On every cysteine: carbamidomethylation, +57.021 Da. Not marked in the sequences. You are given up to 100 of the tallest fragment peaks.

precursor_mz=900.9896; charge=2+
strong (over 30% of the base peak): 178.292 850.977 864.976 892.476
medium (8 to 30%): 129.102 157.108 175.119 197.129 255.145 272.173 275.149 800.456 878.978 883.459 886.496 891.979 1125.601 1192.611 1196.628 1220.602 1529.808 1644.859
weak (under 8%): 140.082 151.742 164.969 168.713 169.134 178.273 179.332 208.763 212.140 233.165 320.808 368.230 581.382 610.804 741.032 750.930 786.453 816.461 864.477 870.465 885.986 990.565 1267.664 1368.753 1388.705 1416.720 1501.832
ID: RYLTAAGQGSSGAPVLPR
Match probability: 90%
Elemental formula: C78H129N25O24; Error: +0.2 ppm; Matched intensity: 47%; Bond coverage: 8 of 17; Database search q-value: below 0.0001; Measured neutral mass: 1799.965 Da
Peak identities: y1+ (175.119), y2+ (272.173), y5+ (581.382), y12+ (1125.601), y13+ (1196.628), y14+ (1267.664), y17+ (1644.859), b13+ (1220.602), b13++ (610.804), b15+ (1416.720), b16+ (1529.808), y1-H2O+ (157.108), y2-NH3+ (255.145), y3-NH3+ (368.230), a13+ (1192.611), precursor-H2O++ (891.979), precursor-NH3++ (892.476), int PV-CO (169.134), int PV (197.129)

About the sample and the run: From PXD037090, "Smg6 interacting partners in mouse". Taxonomy: Mus musculus. Adult mouse testis lysate in nondenaturing buffer; IP with anti-SMG6, anti-SMG7 or rabbit IgG on Dynabeads Protein G; washed; nanoLC (C18, 30 min gradient) Orbitrap MS with HCD data-dependent acquisition. Experimental condition: material: chromatoid body from testis; genotype: control (Smg6 floxed, Ngn3-Cre negative); extract: DDX4 immunoprecipitation (chromatoid body isolation). Proteolysis: trypsin. MS instrument: LTQ Orbitrap Elite | fragmentation: HCD.